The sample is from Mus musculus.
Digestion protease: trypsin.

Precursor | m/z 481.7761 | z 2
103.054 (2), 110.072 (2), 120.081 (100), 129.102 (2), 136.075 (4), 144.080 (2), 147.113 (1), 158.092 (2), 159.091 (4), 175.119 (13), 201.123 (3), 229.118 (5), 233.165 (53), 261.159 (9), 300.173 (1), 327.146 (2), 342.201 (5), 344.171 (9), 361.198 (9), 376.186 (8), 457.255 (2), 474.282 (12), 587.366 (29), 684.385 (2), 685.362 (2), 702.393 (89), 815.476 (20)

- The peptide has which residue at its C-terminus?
  Arginine, R.

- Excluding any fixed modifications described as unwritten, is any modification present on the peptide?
  None.

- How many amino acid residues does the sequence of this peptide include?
  Number of residues: 7.

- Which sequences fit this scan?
  FLDLLWR (prob. 99%)

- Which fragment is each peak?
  [(175.119, "y(1)"), (361.198, "y(2)"), (474.282, "y(3)"), (587.366, "y(4)"), (702.393, "y(5)"), (815.476, "y(6)"), (261.159, "b(2)"), (376.186, "b(3)"), (158.092, "y(1)-17"), (344.171, "y(2)-17"), (457.255, "y(3)-17"), (684.385, "y(5)-18"), (685.362, "y(5)-17"), (233.165, "a(2)"), (201.123, "int. LD-28"), (229.118, "int. LD"), (300.173, "int. LW"), (342.201, "int. LDL"), (120.081, "Imm-F"), (159.091, "Imm-W")]